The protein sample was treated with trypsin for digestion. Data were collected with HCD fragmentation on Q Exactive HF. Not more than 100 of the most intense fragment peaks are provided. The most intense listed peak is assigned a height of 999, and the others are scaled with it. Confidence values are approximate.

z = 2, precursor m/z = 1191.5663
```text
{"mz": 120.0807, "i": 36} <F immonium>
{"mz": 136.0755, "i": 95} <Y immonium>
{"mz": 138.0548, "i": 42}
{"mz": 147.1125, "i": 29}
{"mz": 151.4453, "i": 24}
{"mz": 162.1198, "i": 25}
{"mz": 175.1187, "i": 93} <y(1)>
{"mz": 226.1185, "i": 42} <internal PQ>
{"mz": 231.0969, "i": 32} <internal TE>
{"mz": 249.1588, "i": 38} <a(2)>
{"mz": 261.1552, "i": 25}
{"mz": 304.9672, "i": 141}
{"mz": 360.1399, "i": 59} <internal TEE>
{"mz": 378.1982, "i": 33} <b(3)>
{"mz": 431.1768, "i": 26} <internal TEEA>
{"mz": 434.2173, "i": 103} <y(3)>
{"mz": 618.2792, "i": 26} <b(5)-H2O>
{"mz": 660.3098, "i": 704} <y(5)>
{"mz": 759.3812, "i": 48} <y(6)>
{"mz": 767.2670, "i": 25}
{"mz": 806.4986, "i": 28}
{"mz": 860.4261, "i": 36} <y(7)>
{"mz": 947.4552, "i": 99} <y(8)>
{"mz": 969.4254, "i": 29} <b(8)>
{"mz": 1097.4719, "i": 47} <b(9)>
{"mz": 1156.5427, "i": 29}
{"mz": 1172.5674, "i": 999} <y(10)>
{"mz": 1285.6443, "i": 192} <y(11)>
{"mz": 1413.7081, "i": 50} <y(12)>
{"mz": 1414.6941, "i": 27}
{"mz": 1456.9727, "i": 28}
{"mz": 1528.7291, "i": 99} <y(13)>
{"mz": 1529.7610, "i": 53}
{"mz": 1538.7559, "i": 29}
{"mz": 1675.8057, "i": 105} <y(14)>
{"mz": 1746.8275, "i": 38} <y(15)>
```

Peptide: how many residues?
Residue count: 20.

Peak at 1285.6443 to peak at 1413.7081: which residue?
Taking the difference yields 128.0638, in agreement with glutamine (Q), residue mass 128.0586.

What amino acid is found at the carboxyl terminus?
R, that is, arginine.

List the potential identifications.
LYTEEAFDQLPQSTVPEMQR [0.99]

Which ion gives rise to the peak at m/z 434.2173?
m/z 434.2173 is due to y(3), that is, the last 3 residues (MQR), charge 1+.

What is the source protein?
Probable ATP-dependent RNA helicase DHX35 (Dhx35, A2ACQ1), residues 405 to 424.

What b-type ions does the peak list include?
b3, b8 and b9.

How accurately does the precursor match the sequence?
Theoretical m/z = 1191.5677, thus error = -1.2 ppm.